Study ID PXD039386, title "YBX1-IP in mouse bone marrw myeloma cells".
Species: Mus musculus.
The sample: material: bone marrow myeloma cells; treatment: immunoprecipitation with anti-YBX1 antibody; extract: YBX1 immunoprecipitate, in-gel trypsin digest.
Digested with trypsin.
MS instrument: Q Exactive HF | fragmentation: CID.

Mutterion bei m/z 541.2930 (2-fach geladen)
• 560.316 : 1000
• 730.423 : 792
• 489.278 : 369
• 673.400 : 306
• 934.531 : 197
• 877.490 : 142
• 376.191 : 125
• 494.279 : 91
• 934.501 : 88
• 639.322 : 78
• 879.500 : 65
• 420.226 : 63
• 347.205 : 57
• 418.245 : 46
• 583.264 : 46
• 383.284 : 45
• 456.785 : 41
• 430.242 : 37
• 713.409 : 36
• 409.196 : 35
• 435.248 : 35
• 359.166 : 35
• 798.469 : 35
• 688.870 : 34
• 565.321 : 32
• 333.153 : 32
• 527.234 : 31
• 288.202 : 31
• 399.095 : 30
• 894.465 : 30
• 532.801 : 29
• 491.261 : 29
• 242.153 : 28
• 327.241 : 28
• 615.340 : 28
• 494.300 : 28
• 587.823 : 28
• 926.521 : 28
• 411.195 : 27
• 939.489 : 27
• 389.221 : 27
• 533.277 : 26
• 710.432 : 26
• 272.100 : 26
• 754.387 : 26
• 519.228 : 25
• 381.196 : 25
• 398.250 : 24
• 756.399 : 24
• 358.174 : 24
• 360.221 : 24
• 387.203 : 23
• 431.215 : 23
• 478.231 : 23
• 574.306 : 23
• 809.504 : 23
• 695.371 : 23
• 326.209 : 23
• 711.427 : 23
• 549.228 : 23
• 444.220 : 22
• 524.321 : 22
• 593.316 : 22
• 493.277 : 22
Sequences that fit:
1. FGFGIAISGGR (prob. 99%)
Modifications: none
Molecular formula: C50H76N14O13
Bonds covered: 6 of 10
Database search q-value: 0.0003
From protein: Tight junction protein 1 (Tjp1, P39447)
Specificity: one end was not made by the enzyme
Identified fragments: 359.166 is y4-NH3; 376.191 is y4; 389.221 is int(FGIA); 430.242 is y9-H2O++; 489.278 is y5; 560.316 is y6; 673.400 is y7; 730.423 is y8; 877.490 is y9